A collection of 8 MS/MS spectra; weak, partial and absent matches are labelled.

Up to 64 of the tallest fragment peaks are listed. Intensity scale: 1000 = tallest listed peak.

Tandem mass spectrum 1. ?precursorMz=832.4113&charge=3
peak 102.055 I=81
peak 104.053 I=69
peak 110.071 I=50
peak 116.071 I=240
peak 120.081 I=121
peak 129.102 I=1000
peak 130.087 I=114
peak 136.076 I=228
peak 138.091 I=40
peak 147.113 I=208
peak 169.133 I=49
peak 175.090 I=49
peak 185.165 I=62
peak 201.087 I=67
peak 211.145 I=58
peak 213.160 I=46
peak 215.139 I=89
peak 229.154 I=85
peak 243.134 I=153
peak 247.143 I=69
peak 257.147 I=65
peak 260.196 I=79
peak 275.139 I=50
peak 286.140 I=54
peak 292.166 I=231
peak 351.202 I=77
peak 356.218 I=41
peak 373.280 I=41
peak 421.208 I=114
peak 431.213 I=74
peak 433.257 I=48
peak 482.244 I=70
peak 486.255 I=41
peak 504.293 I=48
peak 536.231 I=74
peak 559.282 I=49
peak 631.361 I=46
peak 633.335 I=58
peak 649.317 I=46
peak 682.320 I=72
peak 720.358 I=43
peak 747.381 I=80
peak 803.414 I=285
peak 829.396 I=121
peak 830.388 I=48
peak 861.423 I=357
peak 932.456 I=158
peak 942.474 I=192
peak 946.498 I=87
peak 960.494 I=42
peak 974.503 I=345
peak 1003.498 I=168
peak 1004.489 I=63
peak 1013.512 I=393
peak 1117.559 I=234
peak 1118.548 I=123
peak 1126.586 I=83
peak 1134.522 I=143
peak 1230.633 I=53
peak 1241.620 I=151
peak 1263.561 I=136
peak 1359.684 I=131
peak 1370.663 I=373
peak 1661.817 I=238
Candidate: none found

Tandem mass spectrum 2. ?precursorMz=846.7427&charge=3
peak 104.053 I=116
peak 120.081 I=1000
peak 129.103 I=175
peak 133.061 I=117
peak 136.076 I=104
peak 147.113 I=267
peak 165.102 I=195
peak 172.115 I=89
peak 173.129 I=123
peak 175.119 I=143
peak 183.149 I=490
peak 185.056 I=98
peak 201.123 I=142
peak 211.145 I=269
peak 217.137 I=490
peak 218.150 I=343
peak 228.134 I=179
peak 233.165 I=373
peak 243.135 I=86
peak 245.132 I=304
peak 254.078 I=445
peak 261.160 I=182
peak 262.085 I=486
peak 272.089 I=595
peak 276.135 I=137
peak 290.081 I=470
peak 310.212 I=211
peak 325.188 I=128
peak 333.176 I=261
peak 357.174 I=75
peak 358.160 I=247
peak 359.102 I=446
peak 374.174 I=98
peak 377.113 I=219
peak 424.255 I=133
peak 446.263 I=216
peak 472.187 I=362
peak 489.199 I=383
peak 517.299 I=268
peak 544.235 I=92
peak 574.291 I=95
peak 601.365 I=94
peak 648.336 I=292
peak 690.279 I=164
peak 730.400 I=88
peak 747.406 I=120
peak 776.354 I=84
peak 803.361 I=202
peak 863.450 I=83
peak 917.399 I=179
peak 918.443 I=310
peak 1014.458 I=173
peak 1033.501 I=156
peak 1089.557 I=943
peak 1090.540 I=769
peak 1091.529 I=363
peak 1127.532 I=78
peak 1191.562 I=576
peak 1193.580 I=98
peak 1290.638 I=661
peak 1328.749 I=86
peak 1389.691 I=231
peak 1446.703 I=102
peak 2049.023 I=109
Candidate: unidentified

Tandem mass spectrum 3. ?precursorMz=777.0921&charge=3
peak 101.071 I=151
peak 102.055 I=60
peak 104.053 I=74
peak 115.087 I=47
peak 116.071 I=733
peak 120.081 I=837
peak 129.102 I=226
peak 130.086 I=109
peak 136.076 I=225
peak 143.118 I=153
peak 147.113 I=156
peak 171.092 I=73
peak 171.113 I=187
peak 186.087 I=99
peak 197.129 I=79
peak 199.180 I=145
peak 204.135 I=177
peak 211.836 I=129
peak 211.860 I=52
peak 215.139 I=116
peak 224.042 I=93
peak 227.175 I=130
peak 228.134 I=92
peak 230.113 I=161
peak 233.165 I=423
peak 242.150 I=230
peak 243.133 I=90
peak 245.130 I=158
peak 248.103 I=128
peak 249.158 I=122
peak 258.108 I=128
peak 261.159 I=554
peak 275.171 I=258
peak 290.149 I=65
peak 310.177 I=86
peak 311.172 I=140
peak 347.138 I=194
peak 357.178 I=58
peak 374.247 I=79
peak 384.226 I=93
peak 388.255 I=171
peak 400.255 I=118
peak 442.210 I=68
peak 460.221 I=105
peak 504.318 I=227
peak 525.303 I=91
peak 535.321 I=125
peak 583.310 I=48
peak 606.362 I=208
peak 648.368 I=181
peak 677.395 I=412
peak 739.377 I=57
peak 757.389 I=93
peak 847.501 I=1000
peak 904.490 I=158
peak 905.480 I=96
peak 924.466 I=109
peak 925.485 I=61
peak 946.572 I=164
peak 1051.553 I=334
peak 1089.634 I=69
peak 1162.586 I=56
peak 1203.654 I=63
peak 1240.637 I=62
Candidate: IGGTMPTVLNAANE(+14.02)VAVAAFLAGK, probability 90%
Modifications: methylation on E14
Protein's organism: Bacillus subtilis
Peak assignments:
peak 101.071 I=151 unknown
peak 102.055 I=60 unknown
peak 104.053 I=74 imm M
peak 115.087 I=47 unknown
peak 116.071 I=733 unknown
peak 120.081 I=837 imm F
peak 129.102 I=226 y1-H2O
peak 130.086 I=109 y1-NH3
peak 136.076 I=225 unknown
peak 143.118 I=153 a2
peak 147.113 I=156 y1
peak 171.092 I=73 unknown
peak 171.113 I=187 b2
peak 186.087 I=99 int. NA
peak 197.129 I=79 unknown
peak 199.180 I=145 unknown
peak 204.135 I=177 y2
peak 211.836 I=129 unknown
peak 211.860 I=52 unknown
peak 215.139 I=116 int. E(+14.02)V-CO
peak 224.042 I=93 unknown
peak 227.175 I=130 unknown
peak 228.134 I=92 b3
peak 230.113 I=161 int. NE(+14.02)-CO
peak 233.165 I=423 int. FL-CO
peak 242.150 I=230 int. AVA
peak 243.133 I=90 int. E(+14.02)V
peak 245.130 I=158 unknown
peak 248.103 I=128 unknown
peak 249.158 I=122 unknown
peak 258.108 I=128 int. NE(+14.02)
peak 261.159 I=554 int. FL
peak 275.171 I=258 y3
peak 290.149 I=65 int. AAF
peak 310.177 I=86 unknown
peak 311.172 I=140 b4-H2O
peak 347.138 I=194 int. GGTM
peak 357.178 I=58 int. NE(+14.02)V
peak 374.247 I=79 unknown
peak 384.226 I=93 unknown
peak 388.255 I=171 y4
peak 400.255 I=118 unknown
peak 442.210 I=68 b5-H2O
peak 460.221 I=105 b5
peak 504.318 I=227 unknown
peak 525.303 I=91 int. PTVLN
peak 535.321 I=125 y5
peak 583.310 I=48 unknown
peak 606.362 I=208 y6
peak 648.368 I=181 unknown
peak 677.395 I=412 y7
peak 739.377 I=57 b8-H2O
peak 757.389 I=93 b8
peak 847.501 I=1000 y9
peak 904.490 I=158 unknown
peak 905.480 I=96 unknown
peak 924.466 I=109 unknown
peak 925.485 I=61 unknown
peak 946.572 I=164 y10
peak 1051.553 I=334 unknown
peak 1089.634 I=69 y11
peak 1162.586 I=56 unknown
peak 1203.654 I=63 unknown
peak 1240.637 I=62 b13

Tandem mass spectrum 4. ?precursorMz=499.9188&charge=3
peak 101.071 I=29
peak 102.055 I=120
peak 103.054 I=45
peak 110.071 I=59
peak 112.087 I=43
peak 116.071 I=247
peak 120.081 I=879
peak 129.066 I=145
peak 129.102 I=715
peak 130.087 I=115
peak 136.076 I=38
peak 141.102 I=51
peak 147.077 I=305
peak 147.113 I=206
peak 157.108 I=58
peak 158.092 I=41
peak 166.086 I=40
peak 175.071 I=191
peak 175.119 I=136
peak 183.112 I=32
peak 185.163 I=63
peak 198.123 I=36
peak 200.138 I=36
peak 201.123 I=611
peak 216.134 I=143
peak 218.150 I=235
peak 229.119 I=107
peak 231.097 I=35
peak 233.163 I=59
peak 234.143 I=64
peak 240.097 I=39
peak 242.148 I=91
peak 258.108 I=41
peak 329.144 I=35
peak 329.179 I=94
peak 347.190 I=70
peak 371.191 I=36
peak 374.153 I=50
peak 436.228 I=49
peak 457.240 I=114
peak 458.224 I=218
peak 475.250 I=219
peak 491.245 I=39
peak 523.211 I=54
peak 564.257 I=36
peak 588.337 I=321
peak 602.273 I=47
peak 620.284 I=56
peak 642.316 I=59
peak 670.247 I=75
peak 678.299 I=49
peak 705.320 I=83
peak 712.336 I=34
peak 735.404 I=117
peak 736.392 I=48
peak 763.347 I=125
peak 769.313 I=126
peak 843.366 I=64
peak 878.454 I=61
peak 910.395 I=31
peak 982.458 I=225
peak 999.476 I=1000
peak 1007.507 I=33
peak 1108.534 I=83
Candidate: SSSKTEE(+14.02)FLQEAK, probability 90%
Modifications: methylation on E7
Protein's organism: Bacillus subtilis
Peak assignments:
peak 101.071 I=29 imm Q
peak 102.055 I=120 imm E
peak 103.054 I=45 unknown
peak 110.071 I=59 unknown
peak 112.087 I=43 unknown
peak 116.071 I=247 unknown
peak 120.081 I=879 imm F
peak 129.066 I=145 unknown
peak 129.102 I=715 y1-H2O
peak 130.087 I=115 y1-NH3
peak 136.076 I=38 unknown
peak 141.102 I=51 unknown
peak 147.077 I=305 a2
peak 147.113 I=206 y1
peak 157.108 I=58 unknown
peak 158.092 I=41 unknown
peak 166.086 I=40 unknown
peak 175.071 I=191 b2
peak 175.119 I=136 unknown
peak 183.112 I=32 unknown
peak 185.163 I=63 unknown
peak 198.123 I=36 int. SK-H2O
peak 200.138 I=36 y2-H2O
peak 201.123 I=611 y2-NH3
peak 216.134 I=143 int. SK
peak 218.150 I=235 y2
peak 229.119 I=107 unknown
peak 231.097 I=35 int. TE
peak 233.163 I=59 unknown
peak 234.143 I=64 unknown
peak 240.097 I=39 int. QE-H2O
peak 242.148 I=91 int. LQ
peak 258.108 I=41 int. QE
peak 329.144 I=35 int. QEA
peak 329.179 I=94 y3-H2O
peak 347.190 I=70 y3
peak 371.191 I=36 int. LQE
peak 374.153 I=50 int. TEE(+14.02)
peak 436.228 I=49 unknown
peak 457.240 I=114 y4-H2O
peak 458.224 I=218 y4-NH3
peak 475.250 I=219 y4
peak 491.245 I=39 b5
peak 523.211 I=54 unknown
peak 564.257 I=36 unknown
peak 588.337 I=321 y5
peak 602.273 I=47 b6-H2O
peak 620.284 I=56 b6
peak 642.316 I=59 unknown
peak 670.247 I=75 unknown
peak 678.299 I=49 unknown
peak 705.320 I=83 unknown
peak 712.336 I=34 unknown
peak 735.404 I=117 y6
peak 736.392 I=48 unknown
peak 763.347 I=125 b7
peak 769.313 I=126 unknown
peak 843.366 I=64 unknown
peak 878.454 I=61 y7
peak 910.395 I=31 unknown
peak 982.458 I=225 unknown
peak 999.476 I=1000 unknown
peak 1007.507 I=33 y8
peak 1108.534 I=83 unknown

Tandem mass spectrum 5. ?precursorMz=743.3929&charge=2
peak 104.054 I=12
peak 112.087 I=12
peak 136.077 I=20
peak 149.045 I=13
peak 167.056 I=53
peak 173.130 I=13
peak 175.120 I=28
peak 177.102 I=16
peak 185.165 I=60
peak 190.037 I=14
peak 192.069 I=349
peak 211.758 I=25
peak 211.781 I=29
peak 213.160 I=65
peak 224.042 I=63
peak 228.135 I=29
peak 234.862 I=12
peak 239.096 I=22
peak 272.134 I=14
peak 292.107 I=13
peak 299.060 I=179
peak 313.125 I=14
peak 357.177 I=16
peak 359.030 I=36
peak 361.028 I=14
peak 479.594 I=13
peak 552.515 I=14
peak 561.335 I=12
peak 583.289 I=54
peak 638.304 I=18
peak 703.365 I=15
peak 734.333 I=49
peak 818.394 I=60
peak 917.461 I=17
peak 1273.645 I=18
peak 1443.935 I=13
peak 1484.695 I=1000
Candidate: LVLNEVN(+0.98)GQEIEK, probability 80%
Peak assignments:
peak 104.054 I=12 unknown
peak 112.087 I=12 unknown
peak 136.077 I=20 unknown
peak 149.045 I=13 unknown
peak 167.056 I=53 unknown
peak 173.130 I=13 unknown
peak 175.120 I=28 unknown
peak 177.102 I=16 unknown
peak 185.165 I=60 a2
peak 190.037 I=14 unknown
peak 192.069 I=349 unknown
peak 211.758 I=25 unknown
peak 211.781 I=29 unknown
peak 213.160 I=65 b2
peak 224.042 I=63 unknown
peak 228.135 I=29 unknown
peak 234.862 I=12 unknown
peak 239.096 I=22 unknown
peak 272.134 I=14 unknown
peak 292.107 I=13 unknown
peak 299.060 I=179 unknown
peak 313.125 I=14 unknown
peak 357.177 I=16 unknown
peak 359.030 I=36 unknown
peak 361.028 I=14 unknown
peak 479.594 I=13 unknown
peak 552.515 I=14 unknown
peak 561.335 I=12 unknown
peak 583.289 I=54 unknown
peak 638.304 I=18 unknown
peak 703.365 I=15 y6
peak 734.333 I=49 unknown
peak 818.394 I=60 y7
peak 917.461 I=17 y8
peak 1273.645 I=18 y11
peak 1443.935 I=13 unknown
peak 1484.695 I=1000 unknown

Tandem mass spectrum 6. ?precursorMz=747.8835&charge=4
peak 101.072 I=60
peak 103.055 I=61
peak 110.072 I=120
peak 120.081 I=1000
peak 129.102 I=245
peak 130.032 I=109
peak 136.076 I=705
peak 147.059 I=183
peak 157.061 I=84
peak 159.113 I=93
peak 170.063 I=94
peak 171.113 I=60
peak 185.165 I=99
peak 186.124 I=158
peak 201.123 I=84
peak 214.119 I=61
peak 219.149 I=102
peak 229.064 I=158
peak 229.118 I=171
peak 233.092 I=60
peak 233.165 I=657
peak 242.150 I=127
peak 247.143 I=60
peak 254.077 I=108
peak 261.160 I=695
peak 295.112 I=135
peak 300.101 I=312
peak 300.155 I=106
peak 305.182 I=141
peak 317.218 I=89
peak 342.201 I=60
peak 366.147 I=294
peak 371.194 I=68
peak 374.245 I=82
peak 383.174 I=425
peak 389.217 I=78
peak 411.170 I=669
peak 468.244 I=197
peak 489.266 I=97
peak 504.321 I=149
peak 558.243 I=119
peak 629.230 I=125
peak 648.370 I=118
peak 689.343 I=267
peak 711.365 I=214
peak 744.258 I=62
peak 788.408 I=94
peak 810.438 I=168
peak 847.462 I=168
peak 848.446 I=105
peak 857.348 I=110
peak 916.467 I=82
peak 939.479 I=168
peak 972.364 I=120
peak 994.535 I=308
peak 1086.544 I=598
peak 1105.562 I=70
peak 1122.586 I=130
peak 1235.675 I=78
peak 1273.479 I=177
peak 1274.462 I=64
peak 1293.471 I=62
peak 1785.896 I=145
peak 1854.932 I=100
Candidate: GLLGHSDADVLLHTVADAC[+71.0371]LGAVGE[+14.0157]GDIGK, probability 40%
Peak assignments:
peak 101.072 I=60 unknown
peak 103.055 I=61 unknown
peak 110.072 I=120 imm H
peak 120.081 I=1000 unknown
peak 129.102 I=245 y1-H2O
peak 130.032 I=109 unknown
peak 136.076 I=705 unknown
peak 147.059 I=183 unknown
peak 157.061 I=84 unknown
peak 159.113 I=93 y3^2
peak 170.063 I=94 unknown
peak 171.113 I=60 b2
peak 185.165 I=99 unknown
peak 186.124 I=158 y2-H2O
peak 201.123 I=84 unknown
peak 214.119 I=61 unknown
peak 219.149 I=102 unknown
peak 229.064 I=158 unknown
peak 229.118 I=171 unknown
peak 233.092 I=60 unknown
peak 233.165 I=657 unknown
peak 242.150 I=127 unknown
peak 247.143 I=60 unknown
peak 254.077 I=108 unknown
peak 261.160 I=695 unknown
peak 295.112 I=135 unknown
peak 300.101 I=312 unknown
peak 300.155 I=106 unknown
peak 305.182 I=141 unknown
peak 317.218 I=89 y3
peak 342.201 I=60 unknown
peak 366.147 I=294 unknown
peak 371.194 I=68 unknown
peak 374.245 I=82 unknown
peak 383.174 I=425 unknown
peak 389.217 I=78 unknown
peak 411.170 I=669 unknown
peak 468.244 I=197 unknown
peak 489.266 I=97 y5
peak 504.321 I=149 unknown
peak 558.243 I=119 unknown
peak 629.230 I=125 unknown
peak 648.370 I=118 unknown
peak 689.343 I=267 y7
peak 711.365 I=214 unknown
peak 744.258 I=62 unknown
peak 788.408 I=94 y8
peak 810.438 I=168 unknown
peak 847.462 I=168 unknown
peak 848.446 I=105 unknown
peak 857.348 I=110 unknown
peak 916.467 I=82 y10
peak 939.479 I=168 unknown
peak 972.364 I=120 unknown
peak 994.535 I=308 unknown
peak 1086.544 I=598 unknown
peak 1105.562 I=70 unknown
peak 1122.586 I=130 unknown
peak 1235.675 I=78 unknown
peak 1273.479 I=177 unknown
peak 1274.462 I=64 unknown
peak 1293.471 I=62 unknown
peak 1785.896 I=145 b18
peak 1854.932 I=100 unknown

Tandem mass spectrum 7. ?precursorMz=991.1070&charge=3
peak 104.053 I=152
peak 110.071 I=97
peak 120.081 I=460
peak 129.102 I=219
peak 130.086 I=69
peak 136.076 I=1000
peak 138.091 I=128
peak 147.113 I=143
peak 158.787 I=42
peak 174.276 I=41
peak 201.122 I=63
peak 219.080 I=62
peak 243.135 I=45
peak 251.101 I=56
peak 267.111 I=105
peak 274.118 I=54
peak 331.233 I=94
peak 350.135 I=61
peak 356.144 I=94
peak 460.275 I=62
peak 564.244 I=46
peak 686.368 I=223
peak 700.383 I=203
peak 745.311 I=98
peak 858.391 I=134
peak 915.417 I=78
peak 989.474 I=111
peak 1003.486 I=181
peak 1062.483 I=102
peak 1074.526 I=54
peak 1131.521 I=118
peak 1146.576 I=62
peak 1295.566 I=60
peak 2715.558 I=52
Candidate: unidentified

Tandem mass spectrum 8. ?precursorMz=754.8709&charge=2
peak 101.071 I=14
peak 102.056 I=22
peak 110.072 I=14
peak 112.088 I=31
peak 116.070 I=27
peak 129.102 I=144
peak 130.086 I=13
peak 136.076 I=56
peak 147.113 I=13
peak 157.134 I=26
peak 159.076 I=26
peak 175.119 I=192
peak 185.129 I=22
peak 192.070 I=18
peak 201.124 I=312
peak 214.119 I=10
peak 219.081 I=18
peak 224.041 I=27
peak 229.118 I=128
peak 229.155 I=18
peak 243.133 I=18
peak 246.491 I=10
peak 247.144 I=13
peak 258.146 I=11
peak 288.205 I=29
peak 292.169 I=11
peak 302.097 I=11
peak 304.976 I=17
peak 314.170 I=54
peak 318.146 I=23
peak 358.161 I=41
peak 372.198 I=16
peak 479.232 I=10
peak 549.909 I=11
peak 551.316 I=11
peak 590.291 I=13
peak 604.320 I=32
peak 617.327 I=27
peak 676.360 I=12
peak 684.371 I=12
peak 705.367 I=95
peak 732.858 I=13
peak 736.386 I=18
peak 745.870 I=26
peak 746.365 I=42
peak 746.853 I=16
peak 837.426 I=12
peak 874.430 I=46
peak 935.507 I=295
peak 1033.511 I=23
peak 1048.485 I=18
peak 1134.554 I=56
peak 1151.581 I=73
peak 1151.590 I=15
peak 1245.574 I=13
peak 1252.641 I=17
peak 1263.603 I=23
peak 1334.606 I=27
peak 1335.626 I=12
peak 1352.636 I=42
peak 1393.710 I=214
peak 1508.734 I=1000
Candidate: DIETDNVTE(+14.02)FRR, probability 25% / DIETDNVTEFR(+14.02)R, probability 15%
Peak assignments, assuming the first:
peak 101.071 I=14 unknown
peak 102.056 I=22 imm E
peak 110.072 I=14 unknown
peak 112.088 I=31 imm R-NH3
peak 116.070 I=27 unknown
peak 129.102 I=144 unknown
peak 130.086 I=13 unknown
peak 136.076 I=56 unknown
peak 147.113 I=13 unknown
peak 157.134 I=26 unknown
peak 159.076 I=26 unknown
peak 175.119 I=192 y1
peak 185.129 I=22 unknown
peak 192.070 I=18 unknown
peak 201.124 I=312 a2
peak 214.119 I=10 int. NV
peak 219.081 I=18 unknown
peak 224.041 I=27 unknown
peak 229.118 I=128 b2
peak 229.155 I=18 unknown
peak 243.133 I=18 int. IE
peak 246.491 I=10 unknown
peak 247.144 I=13 unknown
peak 258.146 I=11 unknown
peak 288.205 I=29 unknown
peak 292.169 I=11 unknown
peak 302.097 I=11 unknown
peak 304.976 I=17 unknown
peak 314.170 I=54 unknown
peak 318.146 I=23 unknown
peak 358.161 I=41 b3
peak 372.198 I=16 unknown
peak 479.232 I=10 unknown
peak 549.909 I=11 unknown
peak 551.316 I=11 unknown
peak 590.291 I=13 unknown
peak 604.320 I=32 y4-NH3
peak 617.327 I=27 unknown
peak 676.360 I=12 unknown
peak 684.371 I=12 unknown
peak 705.367 I=95 y5-NH3
peak 732.858 I=13 unknown
peak 736.386 I=18 unknown
peak 745.870 I=26 p-H2O^2
peak 746.365 I=42 p-H2O^2 M+1
peak 746.853 I=16 unknown
peak 837.426 I=12 unknown
peak 874.430 I=46 unknown
peak 935.507 I=295 y7
peak 1033.511 I=23 y8-NH3
peak 1048.485 I=18 unknown
peak 1134.554 I=56 y9-NH3
peak 1151.581 I=73 y9
peak 1151.590 I=15 unknown
peak 1245.574 I=13 unknown
peak 1252.641 I=17 unknown
peak 1263.603 I=23 y10-NH3
peak 1334.606 I=27 unknown
peak 1335.626 I=12 unknown
peak 1352.636 I=42 unknown
peak 1393.710 I=214 y11
peak 1508.734 I=1000 p

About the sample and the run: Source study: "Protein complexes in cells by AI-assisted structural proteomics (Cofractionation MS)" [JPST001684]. Source organism: Bacillus subtilis subsp. subtilis str. 168. The enzyme used for digestion was trypsin. Note that the instrument was Q Exactive.